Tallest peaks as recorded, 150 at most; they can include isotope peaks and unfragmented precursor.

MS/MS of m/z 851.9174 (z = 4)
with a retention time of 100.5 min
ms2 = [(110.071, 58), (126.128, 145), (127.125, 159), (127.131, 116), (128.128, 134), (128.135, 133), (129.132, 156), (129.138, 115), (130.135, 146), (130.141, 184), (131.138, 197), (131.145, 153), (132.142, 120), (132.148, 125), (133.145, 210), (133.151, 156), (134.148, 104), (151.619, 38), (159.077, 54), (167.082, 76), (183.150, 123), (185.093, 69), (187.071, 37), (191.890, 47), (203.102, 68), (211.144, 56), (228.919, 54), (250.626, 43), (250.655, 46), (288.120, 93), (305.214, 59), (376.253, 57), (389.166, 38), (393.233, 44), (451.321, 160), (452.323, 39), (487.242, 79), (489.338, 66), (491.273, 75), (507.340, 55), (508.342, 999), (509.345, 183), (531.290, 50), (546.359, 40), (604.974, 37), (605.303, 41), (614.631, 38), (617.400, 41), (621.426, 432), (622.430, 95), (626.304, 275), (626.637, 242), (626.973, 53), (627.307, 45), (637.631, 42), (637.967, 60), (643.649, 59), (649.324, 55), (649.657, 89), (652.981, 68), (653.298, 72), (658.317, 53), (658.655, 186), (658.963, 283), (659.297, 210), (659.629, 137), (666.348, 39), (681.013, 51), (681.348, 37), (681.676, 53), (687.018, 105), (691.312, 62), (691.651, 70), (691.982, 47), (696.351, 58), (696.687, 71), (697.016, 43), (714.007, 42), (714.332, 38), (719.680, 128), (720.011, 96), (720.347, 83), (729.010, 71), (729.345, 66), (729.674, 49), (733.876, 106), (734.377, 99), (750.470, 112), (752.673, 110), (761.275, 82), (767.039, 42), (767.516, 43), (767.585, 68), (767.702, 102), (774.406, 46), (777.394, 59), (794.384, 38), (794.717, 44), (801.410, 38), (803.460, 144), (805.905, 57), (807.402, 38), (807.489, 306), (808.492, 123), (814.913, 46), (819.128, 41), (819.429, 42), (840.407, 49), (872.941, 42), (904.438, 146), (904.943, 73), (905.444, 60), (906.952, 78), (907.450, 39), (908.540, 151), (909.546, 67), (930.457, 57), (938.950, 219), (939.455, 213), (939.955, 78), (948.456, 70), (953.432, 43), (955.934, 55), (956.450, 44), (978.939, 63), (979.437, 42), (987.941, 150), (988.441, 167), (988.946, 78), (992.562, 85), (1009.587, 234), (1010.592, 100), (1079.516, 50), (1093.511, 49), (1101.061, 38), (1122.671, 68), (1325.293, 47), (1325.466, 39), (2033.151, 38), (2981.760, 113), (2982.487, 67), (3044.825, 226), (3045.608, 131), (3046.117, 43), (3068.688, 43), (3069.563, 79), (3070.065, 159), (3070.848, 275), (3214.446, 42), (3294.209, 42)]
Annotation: y(1) +K(tmtpro) at 451.321, y(2) +G at 508.342, y(3) +L at 621.426, y(4) +E at 750.470, y(5) +G at 807.489, y(6) +T at 908.540, y(7) +T at 1009.587, y(8) +L at 1122.671, b(1) +(tmtpro)-A at 376.253, b(2) +L at 489.338, b(3) +G at 546.359, b(4) +A at 617.400, b(6) +AD at 803.460, b(11)^2 at 733.876, b(12)^2 +S at 777.394, b(13)^2 +G at 805.905, b(15)^2 +S(ph)Q at 953.432, y(7)-NH3 at 992.562, b(14)-H3PO4^2 at 840.407, b(15)-H3PO4^2 at 904.438, b(16)-H3PO4^2 at 987.941, TGE internal at 288.120, TTGE internal at 389.166, imm. H at 110.071, cleaved tag at 305.214, reporter ion at 126.128, reporter ion at 127.125, reporter ion at 127.131, reporter ion at 128.128, reporter ion at 128.135, reporter ion at 129.132, reporter ion at 129.138, reporter ion at 130.135, reporter ion at 130.141, reporter ion at 131.138, reporter ion at 131.145, reporter ion at 132.142, reporter ion at 132.148, reporter ion at 133.145, reporter ion at 133.151, reporter ion at 134.148, y(1) 13C at 452.323, y(2) 13C at 509.345, y(3) 13C at 622.430, b(11)^2 13C at 734.377, y(5) 13C at 808.492, b(15)-H3PO4^2 13C at 904.943, b(15)-H3PO4^2 13C2 at 905.444, y(6) 13C at 909.546, b(16)-H3PO4^2 13C at 988.441, b(16)-H3PO4^2 13C2 at 988.946, y(7) 13C at 1010.592
Match: (tmtpro)-ALGAADLM(ox)EHHSGS(ph)QS(ph)PLLTTGELGK(tmtpro) (confidence 98%)
Mods: a TMTpro tag on the N-terminus, oxidation on M8, phosphorylation on S14, phosphorylation on S16 and a TMTpro tag on K26; Intensity explained: 49%; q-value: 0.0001; Protein: Mediator of RNA polymerase II transcription subunit 1 (Med1, Q925J9); Position in protein: 940-965; Species: Mus musculus; Measured neutral mass: 3403.640 Da; Residues the ladder does not order: A5-D6, L7-H11, S14-Q15, S16-L18

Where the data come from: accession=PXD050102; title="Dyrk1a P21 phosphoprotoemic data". The sample was sourced from Mus musculus. Sample conditions: material: whole brain; time: postnatal day 21; extract: phosphopeptide immunoaffinity enrichment. The protease used was trypsin. Mass spectrometer Orbitrap Fusion, fragmentation HCD.